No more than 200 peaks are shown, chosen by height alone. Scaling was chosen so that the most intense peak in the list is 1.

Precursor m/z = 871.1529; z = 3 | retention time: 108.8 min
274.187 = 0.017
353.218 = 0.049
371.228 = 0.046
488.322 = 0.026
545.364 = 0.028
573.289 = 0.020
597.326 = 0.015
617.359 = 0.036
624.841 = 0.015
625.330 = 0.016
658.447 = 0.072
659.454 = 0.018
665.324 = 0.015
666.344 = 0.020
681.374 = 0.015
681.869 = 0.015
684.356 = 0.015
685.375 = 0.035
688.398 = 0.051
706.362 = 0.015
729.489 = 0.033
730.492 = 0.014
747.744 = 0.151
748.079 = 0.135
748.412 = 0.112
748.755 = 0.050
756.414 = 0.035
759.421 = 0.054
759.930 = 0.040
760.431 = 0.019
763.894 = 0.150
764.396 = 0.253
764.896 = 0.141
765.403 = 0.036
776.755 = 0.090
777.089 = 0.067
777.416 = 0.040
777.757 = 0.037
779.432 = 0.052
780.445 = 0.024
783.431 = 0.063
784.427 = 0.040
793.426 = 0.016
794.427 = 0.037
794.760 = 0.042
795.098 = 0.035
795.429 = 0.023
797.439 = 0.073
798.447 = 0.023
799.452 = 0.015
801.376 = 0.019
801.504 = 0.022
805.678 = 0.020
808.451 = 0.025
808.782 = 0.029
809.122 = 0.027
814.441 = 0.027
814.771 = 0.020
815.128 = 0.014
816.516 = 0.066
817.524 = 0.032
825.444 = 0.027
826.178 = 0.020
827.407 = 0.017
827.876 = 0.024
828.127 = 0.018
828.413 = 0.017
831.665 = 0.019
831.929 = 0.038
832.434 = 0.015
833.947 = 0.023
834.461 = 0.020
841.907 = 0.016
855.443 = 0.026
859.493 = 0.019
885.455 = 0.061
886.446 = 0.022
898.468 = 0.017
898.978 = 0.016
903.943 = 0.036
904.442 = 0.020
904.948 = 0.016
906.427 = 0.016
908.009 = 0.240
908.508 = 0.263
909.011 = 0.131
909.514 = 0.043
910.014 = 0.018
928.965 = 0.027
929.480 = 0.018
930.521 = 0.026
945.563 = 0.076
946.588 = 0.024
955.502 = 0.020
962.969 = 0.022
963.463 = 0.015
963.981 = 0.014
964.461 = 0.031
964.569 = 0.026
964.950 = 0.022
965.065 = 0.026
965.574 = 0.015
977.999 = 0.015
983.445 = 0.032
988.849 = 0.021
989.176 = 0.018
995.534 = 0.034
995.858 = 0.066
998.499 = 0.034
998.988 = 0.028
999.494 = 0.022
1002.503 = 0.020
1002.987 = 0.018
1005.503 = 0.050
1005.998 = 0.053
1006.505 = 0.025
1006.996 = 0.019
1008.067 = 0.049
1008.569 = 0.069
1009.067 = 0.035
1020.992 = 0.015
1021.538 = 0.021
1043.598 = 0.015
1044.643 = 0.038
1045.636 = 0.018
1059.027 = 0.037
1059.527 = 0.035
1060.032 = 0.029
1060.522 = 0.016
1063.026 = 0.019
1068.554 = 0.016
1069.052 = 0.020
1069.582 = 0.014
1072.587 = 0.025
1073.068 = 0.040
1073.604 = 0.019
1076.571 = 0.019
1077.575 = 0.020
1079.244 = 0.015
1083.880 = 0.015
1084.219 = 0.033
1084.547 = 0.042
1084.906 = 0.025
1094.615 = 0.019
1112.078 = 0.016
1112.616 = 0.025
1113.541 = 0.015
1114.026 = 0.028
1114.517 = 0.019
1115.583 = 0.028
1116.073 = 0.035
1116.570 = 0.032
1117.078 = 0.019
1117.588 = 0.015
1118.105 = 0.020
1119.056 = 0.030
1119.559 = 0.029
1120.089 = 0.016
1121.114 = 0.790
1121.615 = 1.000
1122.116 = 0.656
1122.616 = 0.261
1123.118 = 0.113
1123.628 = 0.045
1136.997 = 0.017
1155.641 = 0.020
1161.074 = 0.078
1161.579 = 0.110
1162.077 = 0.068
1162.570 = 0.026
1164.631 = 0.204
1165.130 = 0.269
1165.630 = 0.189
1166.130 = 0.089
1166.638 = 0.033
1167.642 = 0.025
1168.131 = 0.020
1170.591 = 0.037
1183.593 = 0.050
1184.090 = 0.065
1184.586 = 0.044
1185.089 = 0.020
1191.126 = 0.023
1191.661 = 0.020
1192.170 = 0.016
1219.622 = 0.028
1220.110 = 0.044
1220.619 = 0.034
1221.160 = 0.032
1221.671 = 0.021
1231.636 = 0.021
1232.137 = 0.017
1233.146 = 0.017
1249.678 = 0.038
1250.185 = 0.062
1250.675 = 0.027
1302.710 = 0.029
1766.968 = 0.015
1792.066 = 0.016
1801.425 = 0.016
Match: IGLSPESLPTVSKEEVESAITLLAK [0.99]
PTMs: none
Formula: C116H199N27O40
Monoisotopic mass: 2610.4368 Da
Precursor error: +0.0 ppm
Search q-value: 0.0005
Precursor neutral mass: 2610.437 Da
Assignments:
m/z 545.364: y5+
m/z 658.447: y6+
m/z 729.489: y7+
m/z 816.516: y8+
m/z 945.563: y9+
m/z 1044.643: y10+
m/z 1302.710: y12+
m/z 759.421: y14++
m/z 859.493: y16++
m/z 908.009: y17++
m/z 1008.067: y19++
m/z 1072.587: y20++
m/z 1121.114: y21++
m/z 1164.631: y22++
m/z 776.755: y22+++
m/z 1221.160: y23++
m/z 1249.678: y24++
m/z 371.228: b4+
m/z 597.326: b6+
m/z 684.356: b7+
m/z 797.439: b8+
m/z 995.534: b10+
m/z 1094.615: b11+
m/z 833.947: b16++
m/z 898.468: b17++
m/z 353.218: b4-H2O+
m/z 666.344: b7-H2O+
m/z 779.432: b8-H2O+
m/z 825.444: b16-NH3++
m/z 659.454: y6+ iso1
m/z 730.492: y7+ iso1
m/z 777.089: y22+++ iso1
m/z 777.416: y22+++ iso2
m/z 777.757: y22+++ iso3
m/z 798.447: b8+ iso1
m/z 799.452: b8+ iso2
m/z 817.524: y8+ iso1
m/z 898.978: b17++ iso1
m/z 908.508: y17++ iso1
m/z 909.011: y17++ iso2
m/z 909.514: y17++ iso3
m/z 1008.569: y19++ iso1
m/z 1009.067: y19++ iso2
m/z 1121.615: y21++ iso1
m/z 1122.116: y21++ iso2
m/z 1122.616: y21++ iso3
m/z 1165.130: y22++ iso1
m/z 1165.630: y22++ iso2
m/z 1166.130: y22++ iso3
m/z 1221.671: y23++ iso1
m/z 1250.185: y24++ iso1

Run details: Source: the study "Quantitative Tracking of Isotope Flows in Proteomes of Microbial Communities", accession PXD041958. Sample conditions: organism: acid mine drainage microbial community; material: biofilm; time: time point 0; setting: laboratory bioreactor, 40 °C, aerobic. Cleaved with trypsin. MS2 spectra: CID, acquired on LTQ Orbitrap Velos.